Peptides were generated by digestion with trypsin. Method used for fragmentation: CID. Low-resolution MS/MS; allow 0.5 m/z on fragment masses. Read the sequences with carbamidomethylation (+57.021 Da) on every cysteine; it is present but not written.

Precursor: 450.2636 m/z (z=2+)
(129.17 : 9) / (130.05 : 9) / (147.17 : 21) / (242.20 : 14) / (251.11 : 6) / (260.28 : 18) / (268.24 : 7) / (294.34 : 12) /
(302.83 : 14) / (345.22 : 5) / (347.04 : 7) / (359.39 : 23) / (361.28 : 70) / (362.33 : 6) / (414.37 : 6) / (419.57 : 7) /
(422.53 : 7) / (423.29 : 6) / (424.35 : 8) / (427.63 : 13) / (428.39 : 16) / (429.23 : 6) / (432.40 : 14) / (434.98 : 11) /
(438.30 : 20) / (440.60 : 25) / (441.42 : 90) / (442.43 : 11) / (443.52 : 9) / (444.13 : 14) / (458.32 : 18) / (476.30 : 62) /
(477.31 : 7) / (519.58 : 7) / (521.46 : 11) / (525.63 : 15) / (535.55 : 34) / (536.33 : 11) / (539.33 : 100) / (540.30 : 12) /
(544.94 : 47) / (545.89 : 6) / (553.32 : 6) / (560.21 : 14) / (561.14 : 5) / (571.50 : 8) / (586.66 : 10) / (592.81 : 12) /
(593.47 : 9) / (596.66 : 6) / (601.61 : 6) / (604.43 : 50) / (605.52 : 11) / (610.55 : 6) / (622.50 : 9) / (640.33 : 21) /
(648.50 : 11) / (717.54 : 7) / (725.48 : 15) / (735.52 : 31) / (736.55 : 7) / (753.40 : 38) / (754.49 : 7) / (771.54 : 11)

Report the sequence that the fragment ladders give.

Given a precursor m/z of 450.2636 and a charge of 2+, the neutral mass equals 898.513 Da.

From the C-terminus, the y series, with water plus one proton (19.018) as its origin:
y1 147.17: +128.15 = K/Q
y2 260.28: +113.11 = L/I
y3 361.28: +101.00 = T
y4 476.30: +115.02 = D
y5 604.43: +128.13 = K/Q
y6 717.54: +113.11 = L/I
Remaining mass between the last y ion and MH+: 181.98 = residues left unassigned

The b series is read from the N-terminus and starts from a proton (1.007):
b? 424.35: +423.34 = residues left unassigned
b? 539.33: +114.98 = D
b? 640.33: +101.00 = T
b? 753.40: +113.07 = L/I
Gap between the last b ion and the whole peptide (MH+, less water): 128.11 = K/Q

These singly charged ions give only part of the sequence: (181.98 Da)L(K/Q)DTL(K/Q). Read L as L or I.

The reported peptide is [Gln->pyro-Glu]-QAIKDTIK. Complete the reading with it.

181.98 Da is [Gln->pyro-Glu]-QA, whose residues add up to 182.069.
The whole peptide comes to 898.512 Da, against 898.513 measured.

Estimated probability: 99%
Identified fragments: {"147.17": "y1", "260.28": "y2", "361.28": "y3", "476.30": "y4", "604.43": "y5", "302.83": "y5²⁺", "717.54": "y6", "359.39": "y6²⁺", "424.35": "b4", "539.33": "b5", "640.33": "b6", "753.40": "b7", "129.17": "y1-H2O", "242.20": "y2-H2O", "458.32": "y4-H2O", "771.54": "y7-NH3", "735.52": "b7-H2O", "268.24": "a3", "725.48": "a7", "441.42": "p-H2O²⁺", "362.33": "y3 M+1", "477.31": "y4 M+1", "540.30": "b5 M+1", "605.52": "y5 M+1", "754.49": "b7 M+1"}